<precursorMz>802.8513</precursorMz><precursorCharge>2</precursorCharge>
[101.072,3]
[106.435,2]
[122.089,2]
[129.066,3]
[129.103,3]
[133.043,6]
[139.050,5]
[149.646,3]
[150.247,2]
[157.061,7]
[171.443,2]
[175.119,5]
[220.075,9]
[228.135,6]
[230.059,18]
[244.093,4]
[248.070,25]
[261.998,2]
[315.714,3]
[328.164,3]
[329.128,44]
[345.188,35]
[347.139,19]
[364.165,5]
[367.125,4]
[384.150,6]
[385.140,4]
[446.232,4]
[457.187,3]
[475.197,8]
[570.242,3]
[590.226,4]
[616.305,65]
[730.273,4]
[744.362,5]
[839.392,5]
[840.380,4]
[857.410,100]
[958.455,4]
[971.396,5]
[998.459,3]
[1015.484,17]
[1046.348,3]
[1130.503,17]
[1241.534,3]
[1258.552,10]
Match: C(cam)SVQDGTP(ox)GAP(ox)GTP(ox)GR (prob. 0.75); else other (prob. 0.25)
Precursor neutral mass: 1603.688 Da
Peak identities:
m/z 101.07: imm. Q
m/z 129.07: internal-GA
m/z 133.04: a1
m/z 175.12: y1
m/z 220.08: a2
m/z 228.14: internal-VQ
m/z 230.06: b2-H2O
m/z 244.09: internal-QD
m/z 248.07: b2
m/z 328.16: y3-NH3
m/z 329.13: b3-H2O
m/z 345.19: y3
m/z 347.14: b3
m/z 446.23: y4
m/z 457.19: b4-H2O
m/z 475.20: b4
m/z 590.23: b5
m/z 616.31: y6
m/z 730.27: b7-H2O
m/z 744.36: y8
m/z 839.39: y9-H2O
m/z 840.38: y9-NH3
m/z 857.41: y9
m/z 958.46: y10
m/z 971.40: b10-H2O
m/z 998.46: y11-NH3
m/z 1015.48: y11
m/z 1130.50: y12
m/z 1241.53: y13-NH3
m/z 1258.55: y13

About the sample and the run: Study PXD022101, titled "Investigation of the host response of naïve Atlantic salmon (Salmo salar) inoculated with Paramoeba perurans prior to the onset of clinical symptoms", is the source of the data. Organism(s): Salmo salar. Sample details: material: blood serum. Digested with trypsin. Spectra were recorded on Q Exactive using HCD fragmentation.